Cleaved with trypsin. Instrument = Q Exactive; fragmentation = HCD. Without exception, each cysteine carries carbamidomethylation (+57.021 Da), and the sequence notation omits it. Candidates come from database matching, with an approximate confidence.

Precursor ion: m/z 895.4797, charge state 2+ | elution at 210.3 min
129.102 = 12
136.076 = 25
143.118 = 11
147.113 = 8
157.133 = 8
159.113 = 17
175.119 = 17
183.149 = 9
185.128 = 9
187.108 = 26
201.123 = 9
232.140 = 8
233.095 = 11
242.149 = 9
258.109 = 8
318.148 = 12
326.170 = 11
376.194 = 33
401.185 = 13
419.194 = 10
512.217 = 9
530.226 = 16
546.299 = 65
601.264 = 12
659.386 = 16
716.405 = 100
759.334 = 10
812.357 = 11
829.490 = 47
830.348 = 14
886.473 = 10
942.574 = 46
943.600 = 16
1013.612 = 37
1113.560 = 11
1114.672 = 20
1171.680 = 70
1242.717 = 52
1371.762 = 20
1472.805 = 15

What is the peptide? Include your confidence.
SVMTEAGTALLGIGIGSGR
Confidence in the match: near certain, 99%

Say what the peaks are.
157.133,int. AL-CO
159.113,a2
175.119,y1
185.128,int. AL
187.108,b2
232.140,y2
233.095,int. MT
258.109,int. EAG
318.148,b3
376.194,y4
401.185,b4-H2O
419.194,b4
530.226,b5-H2O
546.299,y6
601.264,b6-H2O
659.386,y7
716.405,y8
759.334,b8-H2O
829.490,y9
886.473,precursor-H2O 2+
942.574,y10
1013.612,y11
1113.560,b12-H2O
1171.680,y13
1242.717,y14
1371.762,y15
1472.805,y16

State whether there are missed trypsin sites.
None.

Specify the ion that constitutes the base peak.
m/z 716.405 is labelled y8, which refers to the last 8 residues (GIGIGSGR), charge 1+.